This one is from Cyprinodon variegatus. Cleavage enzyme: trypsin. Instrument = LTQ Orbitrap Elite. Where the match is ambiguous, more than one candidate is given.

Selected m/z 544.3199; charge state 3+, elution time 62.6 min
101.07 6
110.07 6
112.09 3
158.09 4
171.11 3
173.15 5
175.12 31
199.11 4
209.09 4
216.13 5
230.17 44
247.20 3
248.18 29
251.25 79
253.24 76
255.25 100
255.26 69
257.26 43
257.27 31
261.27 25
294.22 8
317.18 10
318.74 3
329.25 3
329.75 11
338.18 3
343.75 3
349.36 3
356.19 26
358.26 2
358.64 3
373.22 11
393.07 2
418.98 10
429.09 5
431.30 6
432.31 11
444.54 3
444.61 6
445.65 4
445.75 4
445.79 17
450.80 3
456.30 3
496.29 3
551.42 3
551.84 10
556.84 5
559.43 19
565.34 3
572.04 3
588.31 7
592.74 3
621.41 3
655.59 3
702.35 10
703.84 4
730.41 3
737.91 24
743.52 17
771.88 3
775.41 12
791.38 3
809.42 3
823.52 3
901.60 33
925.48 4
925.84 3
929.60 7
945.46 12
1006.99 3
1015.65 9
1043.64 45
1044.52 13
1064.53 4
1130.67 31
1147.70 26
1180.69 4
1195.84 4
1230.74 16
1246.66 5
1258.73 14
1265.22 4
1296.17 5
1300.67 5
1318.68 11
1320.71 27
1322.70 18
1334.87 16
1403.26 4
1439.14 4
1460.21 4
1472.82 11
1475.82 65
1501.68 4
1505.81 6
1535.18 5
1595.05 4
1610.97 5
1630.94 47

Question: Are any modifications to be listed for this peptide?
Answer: Yes, the following: a TMT 6/10/11-plex tag on the N-terminus and a TMT 6/10/11-plex tag on K1.

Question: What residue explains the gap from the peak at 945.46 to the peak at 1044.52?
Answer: A difference of 99.06 is observed; it matches valine (V), residue mass 99.07.

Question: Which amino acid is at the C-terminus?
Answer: R (arginine).

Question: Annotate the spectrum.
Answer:
y1	175.12
y3	373.22
y5	588.31
y6	702.35
y8	945.46
y9	1044.52
b1^2+	294.22
b2^2+	343.75
b3	743.52
b4	929.60
b5	1043.64
b6	1130.67
b7	1258.73
y1-17	158.09
y3-17	356.19
b4-18^2+	456.30
b6-18^2+	556.84
a1	559.43
a4	901.60
a5	1015.65
a7	1230.74
precursor	1630.94
Q immonium	101.07
R-17 immonium	112.09
intact tag	230.17

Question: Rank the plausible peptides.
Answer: [TMT6plex]-K[TMT6plex]VGWNSQPTR
Match confidence: 99%

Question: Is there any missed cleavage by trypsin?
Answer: 1 found, after K1.

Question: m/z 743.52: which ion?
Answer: m/z 743.52 is due to b3, that is, the first 3 residues (KVG), charge 1+.

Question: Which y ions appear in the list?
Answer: y1, y3, y5, y6, y8 and y9.

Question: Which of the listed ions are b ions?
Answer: b1, b2, b3, b4, b5, b6 and b7.